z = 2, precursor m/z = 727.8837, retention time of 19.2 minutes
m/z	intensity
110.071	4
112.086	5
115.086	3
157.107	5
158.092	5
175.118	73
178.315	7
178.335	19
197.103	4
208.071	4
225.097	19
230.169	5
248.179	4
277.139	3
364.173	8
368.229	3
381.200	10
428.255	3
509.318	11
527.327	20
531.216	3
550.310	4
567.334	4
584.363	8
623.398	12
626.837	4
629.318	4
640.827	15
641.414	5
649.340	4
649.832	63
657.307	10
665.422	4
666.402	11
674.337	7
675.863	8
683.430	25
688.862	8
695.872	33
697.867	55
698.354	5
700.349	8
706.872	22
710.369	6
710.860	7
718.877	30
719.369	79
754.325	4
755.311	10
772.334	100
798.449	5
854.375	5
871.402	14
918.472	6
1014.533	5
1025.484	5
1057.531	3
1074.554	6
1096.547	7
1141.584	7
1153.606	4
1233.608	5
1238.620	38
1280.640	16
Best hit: SHRFEDVPGVRR
Reliability: 99%
Also possible: -
Molecular formula: C62H99N23O18 | Calculated mass: 1453.7538 Da | Mass error: -0.7 ppm | Explained intensity: 55% | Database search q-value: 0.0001 | Taxon: Homo sapiens
Annotation: 110.071 = immonium H | 112.086 = immonium R-NH3 | 157.107 = y1-H2O | 158.092 = y1-NH3 | 175.118 = y1 | 197.103 = a2 | 225.097 = b2 | 364.173 = b3-NH3 | 381.200 = b3 | 567.334 = y5-NH3 | 584.363 = y5 | 640.827 = b11^2 | 657.307 = b5 | 666.402 = y6-NH3 | 675.863 = y11-NH3^2 | 683.430 = y6 | 718.877 = parent-H2O^2 | 719.369 = parent-NH3^2 | 754.325 = b6-H2O | 755.311 = b6-NH3 | 772.334 = b6 | 798.449 = y7 | 854.375 = b7-NH3 | 871.402 = b7 | 1025.484 = b9 | 1057.531 = y9-NH3 | 1074.554 = y9 | 1280.640 = b11

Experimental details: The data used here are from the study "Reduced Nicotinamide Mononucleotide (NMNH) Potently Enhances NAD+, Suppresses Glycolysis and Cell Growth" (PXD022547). The sample under study is from Homo sapiens. Proteolytic enzyme: trypsin. Fragmentation: HCD; instrument: Orbitrap Fusion Lumos.